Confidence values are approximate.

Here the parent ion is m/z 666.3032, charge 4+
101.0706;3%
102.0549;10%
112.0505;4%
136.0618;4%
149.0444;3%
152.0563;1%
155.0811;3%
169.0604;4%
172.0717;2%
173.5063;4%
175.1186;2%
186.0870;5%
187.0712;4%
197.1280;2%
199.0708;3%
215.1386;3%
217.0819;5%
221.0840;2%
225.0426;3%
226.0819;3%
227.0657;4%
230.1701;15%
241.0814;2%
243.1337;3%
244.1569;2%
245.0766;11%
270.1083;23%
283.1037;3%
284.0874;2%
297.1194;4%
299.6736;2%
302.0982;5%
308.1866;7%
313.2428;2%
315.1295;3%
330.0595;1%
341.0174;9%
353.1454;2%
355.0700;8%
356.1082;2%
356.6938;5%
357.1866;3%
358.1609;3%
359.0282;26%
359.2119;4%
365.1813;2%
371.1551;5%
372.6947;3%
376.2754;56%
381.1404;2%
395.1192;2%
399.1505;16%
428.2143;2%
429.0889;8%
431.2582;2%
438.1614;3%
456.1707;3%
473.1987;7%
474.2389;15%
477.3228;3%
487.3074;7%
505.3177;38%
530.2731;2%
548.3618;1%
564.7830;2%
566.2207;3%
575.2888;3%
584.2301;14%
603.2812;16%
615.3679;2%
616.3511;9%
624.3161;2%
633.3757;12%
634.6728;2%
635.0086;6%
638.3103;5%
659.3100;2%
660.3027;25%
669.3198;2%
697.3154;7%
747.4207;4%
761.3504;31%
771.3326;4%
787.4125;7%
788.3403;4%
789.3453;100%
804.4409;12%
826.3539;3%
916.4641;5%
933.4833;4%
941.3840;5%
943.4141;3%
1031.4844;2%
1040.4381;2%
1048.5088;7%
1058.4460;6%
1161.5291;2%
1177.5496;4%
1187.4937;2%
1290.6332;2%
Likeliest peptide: (tmt)-EDEGEPGDEGQLEDEGNQEK(tmt) (very high)
Mods: a TMT 6/10/11-plex tag on the N-terminus and a TMT 6/10/11-plex tag on K20 | Monoisotopic mass: 2661.1931 Da | Precursor mass error: -3.5 ppm | Share of listed intensity explained: 74% | Protein match: Transcription elongation factor A protein-like 5 (TCEAL5, Q5H9L2) | Species: Homo sapiens | Measured neutral mass: 2661.184 Da
Fragment matches: 789.3453 (b5) | 376.2754 (y1) | 505.3177 (y2) | 761.3504 (a5) | 660.3027 (b4) | 270.1083 (int(PGD)) | 603.2812 (b3) | 399.1505 (int(EPGD)) | 474.2389 (b2) | 230.1701 (whole tag) | 584.2301 (int(PGDEGQ)) | 633.3757 (y3) | 804.4409 (y5) | 245.0766 (int(DE)) | 102.0549 (immonium E) | 616.3511 (y3-NH3) | 308.1866 (y3-H2O^2) | 487.3074 (y2-H2O) | 787.4125 (y5-NH3) | 1048.5088 (y7) | 1058.4460 (b8) | 217.0819 (int(DE-CO)) | 916.4641 (y6-NH3) | 302.0982 (int(DEG)) | 186.0870 (int(GQ)) | 747.4207 (y4) | 1177.5496 (y8) | 227.0657 (int(DE-H2O)) | 297.1194 (int(EGQ-H2O)) | 169.0604 (int(EG-H2O)) | 187.0712 (int(EG)) | 359.2119 (b1) | 771.3326 (b5-H2O) | 933.4833 (y6) | 456.1707 (int(PGDEG)) | 155.0811 (int(PG)) | 358.1609 (int(LED)) | 101.0706 (immonium Q) | 243.1337 (int(LE)) | 315.1295 (int(EGQ)) | 575.2888 (a3) | 943.4141 (b7) | 215.1386 (int(LE-CO)) | 1031.4844 (y7-NH3) | 1040.4381 (b8-H2O) | 428.2143 (int(EGQL)) | 172.0717 (int(GN)) | 244.1569 (y2-H2O^2) | 1187.4937 (b9) | 284.0874 (int(DEG-H2O)) | 1290.6332 (y9) | 615.3679 (y3-H2O)

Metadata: Sample organism: Homo sapiens. Sample details: material: pituitary tumour tissue; clinical group: non-functioning pituitary tumour; extract: TiO2 phosphopeptide enrichment; tmt channels: non-invasive/non-recurrent (126), invasive (127, 129), recurrent (130); fraction: bRPLC fraction 7. The protease here was trypsin. Instrument used: LTQ Orbitrap. Fragmentation used: HCD.